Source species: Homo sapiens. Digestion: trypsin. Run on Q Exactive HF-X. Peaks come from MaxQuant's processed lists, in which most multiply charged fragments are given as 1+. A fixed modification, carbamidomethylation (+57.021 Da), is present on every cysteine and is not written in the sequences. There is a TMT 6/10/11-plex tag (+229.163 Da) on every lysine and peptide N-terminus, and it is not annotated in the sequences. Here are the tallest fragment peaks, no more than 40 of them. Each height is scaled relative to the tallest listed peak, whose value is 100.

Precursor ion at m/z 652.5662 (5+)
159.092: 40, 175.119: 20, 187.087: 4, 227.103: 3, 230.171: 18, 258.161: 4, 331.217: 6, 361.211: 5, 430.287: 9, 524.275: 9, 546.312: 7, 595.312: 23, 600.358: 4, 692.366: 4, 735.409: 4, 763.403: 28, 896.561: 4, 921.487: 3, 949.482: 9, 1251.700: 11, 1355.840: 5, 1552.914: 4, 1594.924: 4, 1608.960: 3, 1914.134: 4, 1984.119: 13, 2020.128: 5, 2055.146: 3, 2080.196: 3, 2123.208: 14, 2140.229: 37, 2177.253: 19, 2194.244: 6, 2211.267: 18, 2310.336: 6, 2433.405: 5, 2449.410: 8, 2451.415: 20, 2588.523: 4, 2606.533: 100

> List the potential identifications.
#1 MYAPAWVAPEALQKKPEDTNRR: 99%

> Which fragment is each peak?
imm. W at 159.092 | y1 at 175.119 | internal-PE at 227.103 | cleaved tag at 230.171 | y2 at 331.217 | b1 at 361.211 | b2 at 524.275 | y4 at 546.312 | b3 at 595.312 | b4 at 692.366 | a5 at 735.409 | b5 at 763.403 | a6 at 921.487 | b6 at 949.482 | y12 at 1914.134 | y14-NH3 at 2123.208 | y14 at 2140.229 | y15-NH3 at 2194.244 | y15 at 2211.267 | y16 at 2310.336 | b16-H2O at 2451.415